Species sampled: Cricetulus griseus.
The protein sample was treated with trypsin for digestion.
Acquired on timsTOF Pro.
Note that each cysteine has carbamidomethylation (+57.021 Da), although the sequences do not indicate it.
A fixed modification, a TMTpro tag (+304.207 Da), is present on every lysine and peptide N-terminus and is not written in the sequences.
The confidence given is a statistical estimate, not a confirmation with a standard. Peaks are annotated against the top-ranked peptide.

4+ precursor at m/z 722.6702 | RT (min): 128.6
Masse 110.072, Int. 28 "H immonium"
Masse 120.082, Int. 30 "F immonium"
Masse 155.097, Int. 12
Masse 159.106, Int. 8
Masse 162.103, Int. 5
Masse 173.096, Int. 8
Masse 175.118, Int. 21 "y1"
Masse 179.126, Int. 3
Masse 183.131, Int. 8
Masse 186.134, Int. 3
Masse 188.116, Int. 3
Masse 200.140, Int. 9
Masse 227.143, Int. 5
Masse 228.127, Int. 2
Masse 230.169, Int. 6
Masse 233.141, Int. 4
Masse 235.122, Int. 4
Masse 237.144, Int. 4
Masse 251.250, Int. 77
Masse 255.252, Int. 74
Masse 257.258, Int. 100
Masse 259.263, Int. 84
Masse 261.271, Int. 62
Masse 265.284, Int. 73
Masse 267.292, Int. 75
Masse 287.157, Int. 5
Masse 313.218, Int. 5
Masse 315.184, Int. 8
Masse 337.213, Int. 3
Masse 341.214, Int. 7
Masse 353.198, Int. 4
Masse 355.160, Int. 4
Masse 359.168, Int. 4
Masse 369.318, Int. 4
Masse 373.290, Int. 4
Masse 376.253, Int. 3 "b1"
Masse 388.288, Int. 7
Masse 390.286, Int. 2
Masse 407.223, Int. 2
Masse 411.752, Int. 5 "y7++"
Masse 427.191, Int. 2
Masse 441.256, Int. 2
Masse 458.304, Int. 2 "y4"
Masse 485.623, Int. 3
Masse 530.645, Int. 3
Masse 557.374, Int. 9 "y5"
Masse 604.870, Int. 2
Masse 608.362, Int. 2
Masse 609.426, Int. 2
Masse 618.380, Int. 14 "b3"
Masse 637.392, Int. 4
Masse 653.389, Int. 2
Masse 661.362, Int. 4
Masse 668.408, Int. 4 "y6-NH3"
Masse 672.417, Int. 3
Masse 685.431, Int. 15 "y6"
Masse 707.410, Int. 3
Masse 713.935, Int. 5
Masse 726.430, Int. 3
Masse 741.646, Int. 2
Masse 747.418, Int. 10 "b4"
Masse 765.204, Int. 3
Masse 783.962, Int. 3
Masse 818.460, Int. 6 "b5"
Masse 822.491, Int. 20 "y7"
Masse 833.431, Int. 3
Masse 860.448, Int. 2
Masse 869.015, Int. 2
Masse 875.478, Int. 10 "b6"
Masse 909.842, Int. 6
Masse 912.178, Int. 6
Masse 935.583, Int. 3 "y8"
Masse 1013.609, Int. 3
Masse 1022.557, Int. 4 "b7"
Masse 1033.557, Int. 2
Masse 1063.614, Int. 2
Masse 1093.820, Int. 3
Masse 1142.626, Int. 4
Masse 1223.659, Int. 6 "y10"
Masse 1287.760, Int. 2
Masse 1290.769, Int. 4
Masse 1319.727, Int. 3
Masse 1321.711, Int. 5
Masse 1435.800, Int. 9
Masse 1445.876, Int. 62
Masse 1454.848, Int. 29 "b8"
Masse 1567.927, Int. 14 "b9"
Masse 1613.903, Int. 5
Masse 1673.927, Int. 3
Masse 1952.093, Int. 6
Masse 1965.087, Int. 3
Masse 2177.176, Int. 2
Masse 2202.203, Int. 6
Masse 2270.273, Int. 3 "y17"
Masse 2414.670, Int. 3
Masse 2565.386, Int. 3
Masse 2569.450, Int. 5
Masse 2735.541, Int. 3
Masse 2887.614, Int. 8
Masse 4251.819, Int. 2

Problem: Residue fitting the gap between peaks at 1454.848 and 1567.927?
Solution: The gap is 113.079, which matches leucine or isoleucine (L/I), residue mass 113.084.

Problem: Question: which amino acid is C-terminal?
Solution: The residue is arginine (R).

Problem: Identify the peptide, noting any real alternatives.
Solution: ALEEAGFKLPCQLHQVIVAR 99%